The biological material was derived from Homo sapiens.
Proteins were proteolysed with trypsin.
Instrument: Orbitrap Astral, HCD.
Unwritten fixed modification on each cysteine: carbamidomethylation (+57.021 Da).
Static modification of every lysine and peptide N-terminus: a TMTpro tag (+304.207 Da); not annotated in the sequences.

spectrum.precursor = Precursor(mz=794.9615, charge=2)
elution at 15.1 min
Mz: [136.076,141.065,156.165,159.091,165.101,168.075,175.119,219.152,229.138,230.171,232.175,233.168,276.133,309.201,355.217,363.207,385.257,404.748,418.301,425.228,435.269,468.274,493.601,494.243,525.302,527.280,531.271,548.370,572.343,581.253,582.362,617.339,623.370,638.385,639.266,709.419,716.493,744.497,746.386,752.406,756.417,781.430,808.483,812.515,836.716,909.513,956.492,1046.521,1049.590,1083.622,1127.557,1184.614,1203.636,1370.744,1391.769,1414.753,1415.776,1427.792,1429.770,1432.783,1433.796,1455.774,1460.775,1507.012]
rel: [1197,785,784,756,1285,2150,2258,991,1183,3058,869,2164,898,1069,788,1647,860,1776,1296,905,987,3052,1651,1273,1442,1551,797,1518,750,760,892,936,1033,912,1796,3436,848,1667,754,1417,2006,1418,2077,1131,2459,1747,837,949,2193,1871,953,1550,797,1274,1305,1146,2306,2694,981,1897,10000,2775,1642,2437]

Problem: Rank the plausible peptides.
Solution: YGLAVFQAFLR
Reliability: 99%

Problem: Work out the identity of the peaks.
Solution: 175.12 -> y1 +R, 435.27 -> y3 +FL, 781.43 -> y6 +FQA, 468.27 -> b1 +Y, 525.30 -> b2 +G, 638.39 -> b3 +L, 709.42 -> b4 +A, 808.48 -> b5 +V, 1083.62 -> b7 +FQ, 617.34 -> y5-NH3, 136.08 -> immonium Y

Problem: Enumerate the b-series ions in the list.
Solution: b1, b2, b3, b4, b5 and b7.

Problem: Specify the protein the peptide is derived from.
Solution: Regulator of G-protein signaling 3 (RGS3, P49796), residues 1082 to 1092.